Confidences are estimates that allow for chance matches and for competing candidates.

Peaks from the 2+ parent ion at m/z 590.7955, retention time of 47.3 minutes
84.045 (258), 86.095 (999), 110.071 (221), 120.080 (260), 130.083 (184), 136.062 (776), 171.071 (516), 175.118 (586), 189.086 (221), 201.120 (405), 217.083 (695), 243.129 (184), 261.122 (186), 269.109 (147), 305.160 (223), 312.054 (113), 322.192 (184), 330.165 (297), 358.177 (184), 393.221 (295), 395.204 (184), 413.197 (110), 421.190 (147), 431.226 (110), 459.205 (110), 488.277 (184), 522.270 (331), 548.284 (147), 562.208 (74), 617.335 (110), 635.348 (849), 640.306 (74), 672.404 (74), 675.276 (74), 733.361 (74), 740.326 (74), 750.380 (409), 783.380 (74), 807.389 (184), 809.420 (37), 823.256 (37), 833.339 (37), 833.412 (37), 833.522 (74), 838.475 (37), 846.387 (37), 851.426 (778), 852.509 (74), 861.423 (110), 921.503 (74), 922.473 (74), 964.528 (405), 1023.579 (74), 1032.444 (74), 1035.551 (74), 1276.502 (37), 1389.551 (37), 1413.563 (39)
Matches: {"TDITDLEAFR": "99%"}
Modifications: none | Theoretical neutral mass: 1179.5772 Da | Precursor error: -0.6 ppm | Intensity explained: 59% | Precursor neutral mass: 1179.576 Da
Ions assigned: 84.045: E-H2O immonium; 86.095: L/I immonium; 120.080: F immonium; 175.118: y1; 189.086: a2; 217.083: b2; 305.160: y2-NH3; 322.192: y2; 330.165: b3; 393.221: y3; 413.197: b4-H2O; 431.226: b4; 459.205: TDLE internal; 522.270: y4; 617.335: y5-H2O; 635.348: y5; 733.361: y6-NH3; 750.380: y6; 833.412: y7-H2O; 851.426: y7; 964.528: y8

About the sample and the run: Phosphoproteomic-style LC-MS/MS runs of what is probably Klebsiella pneumoniae, with peptides enriched by hydroxy acid-modified metal oxide chromatography (HAMMOC). Runs include enriched samples, a precipitate fraction and a magA-labelled sample set, each in duplicate. Phosphopeptide enrichment by HAMMOC (hydroxy acid-modified metal oxide chromatography) followed by LC-MS/MS; some runs analyse a precipitate fraction. The proteins had been digested by trypsin.